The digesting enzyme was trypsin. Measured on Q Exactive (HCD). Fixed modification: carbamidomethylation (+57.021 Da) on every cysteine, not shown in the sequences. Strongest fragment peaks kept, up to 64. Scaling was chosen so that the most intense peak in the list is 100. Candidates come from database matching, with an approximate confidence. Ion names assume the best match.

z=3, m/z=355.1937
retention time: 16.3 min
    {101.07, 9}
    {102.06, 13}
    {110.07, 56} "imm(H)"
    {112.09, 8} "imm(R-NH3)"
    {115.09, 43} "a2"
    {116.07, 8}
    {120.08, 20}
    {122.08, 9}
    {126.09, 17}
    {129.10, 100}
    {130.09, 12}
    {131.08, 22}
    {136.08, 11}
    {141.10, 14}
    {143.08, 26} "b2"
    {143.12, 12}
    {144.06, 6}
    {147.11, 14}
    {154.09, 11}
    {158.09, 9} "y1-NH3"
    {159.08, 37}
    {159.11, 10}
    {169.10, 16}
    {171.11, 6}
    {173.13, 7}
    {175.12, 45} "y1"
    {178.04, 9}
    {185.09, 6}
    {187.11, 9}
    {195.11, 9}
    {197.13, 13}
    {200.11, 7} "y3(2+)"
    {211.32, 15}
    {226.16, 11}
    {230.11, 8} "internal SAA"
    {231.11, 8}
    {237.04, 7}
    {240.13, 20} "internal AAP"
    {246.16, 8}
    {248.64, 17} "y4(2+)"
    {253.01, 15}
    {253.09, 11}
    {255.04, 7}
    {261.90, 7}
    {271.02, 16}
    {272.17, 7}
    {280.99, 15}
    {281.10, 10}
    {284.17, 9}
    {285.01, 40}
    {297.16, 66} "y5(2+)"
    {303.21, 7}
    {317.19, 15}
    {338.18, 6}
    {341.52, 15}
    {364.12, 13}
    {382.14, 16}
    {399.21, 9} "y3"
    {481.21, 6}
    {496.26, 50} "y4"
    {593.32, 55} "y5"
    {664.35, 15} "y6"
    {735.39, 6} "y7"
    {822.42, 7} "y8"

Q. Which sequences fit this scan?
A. AAVSAAPPHSR
Confidence in the match: very high, 99%

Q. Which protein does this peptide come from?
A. PDZ domain-containing protein (A0A1I8GEY9), residues 100 to 110; number of other genes with the same peptide: 4.

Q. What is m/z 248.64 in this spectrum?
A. You are looking at y4(2+) at m/z 248.64, which corresponds to the last 4 residues (PHSR), charge 2+.